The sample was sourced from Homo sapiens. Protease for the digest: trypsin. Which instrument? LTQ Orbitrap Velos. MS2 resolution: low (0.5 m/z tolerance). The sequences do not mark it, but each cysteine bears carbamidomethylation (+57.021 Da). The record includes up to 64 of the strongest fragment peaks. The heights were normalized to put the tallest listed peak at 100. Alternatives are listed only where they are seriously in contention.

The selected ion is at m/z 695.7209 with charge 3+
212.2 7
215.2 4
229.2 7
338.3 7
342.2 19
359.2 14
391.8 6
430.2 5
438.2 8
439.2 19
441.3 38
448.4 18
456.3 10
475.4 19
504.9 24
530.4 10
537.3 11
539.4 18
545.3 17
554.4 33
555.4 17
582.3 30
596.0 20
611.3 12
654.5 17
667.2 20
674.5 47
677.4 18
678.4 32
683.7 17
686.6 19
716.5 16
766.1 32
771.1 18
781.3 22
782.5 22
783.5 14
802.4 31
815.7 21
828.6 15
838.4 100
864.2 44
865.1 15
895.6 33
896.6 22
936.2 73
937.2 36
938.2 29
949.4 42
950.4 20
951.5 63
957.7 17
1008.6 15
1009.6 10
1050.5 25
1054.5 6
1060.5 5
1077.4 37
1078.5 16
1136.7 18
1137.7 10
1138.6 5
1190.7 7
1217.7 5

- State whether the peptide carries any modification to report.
  Yes, the peptide is modified: a heavy SILAC label on K19.

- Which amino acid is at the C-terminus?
  Lysine (K)

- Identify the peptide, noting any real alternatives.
  TLAGLVVQLLQFQEDAFGK(+8.01)
Reliability: high, 99%

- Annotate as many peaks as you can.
  y17++ 936.2; y6 674.5; b16++ 864.2; y8 949.4; y9 1077.4; b9 895.6; y13++ 766.1; y7 802.4; b10++ 504.9; b9 M+1 896.6; b8 782.5; y14++ 815.7; y10++ 596.0; y8 M+1 950.4; b9-H2O++ or b5-NH3 439.2; y3-NH3 342.2; y8++ 475.4; y9++ 539.4; b9++ 448.4; b14++ 771.1; b11 1136.7; b7 654.5; y5 545.3; y9 M+1 1078.5; y12++ 716.5; b15++ 828.6; b10 1008.6; y3 359.2; b8 M+1 783.5; b6-H2O 537.3; b10 M+1 1009.6; b5 456.3; b11 M+1 1137.7; y9-H2O++ 530.4; b5-H2O 438.2; y10 1190.7; y2 212.2; b8++ 391.8; y4 430.2; y9-NH3 1060.5; b2 215.2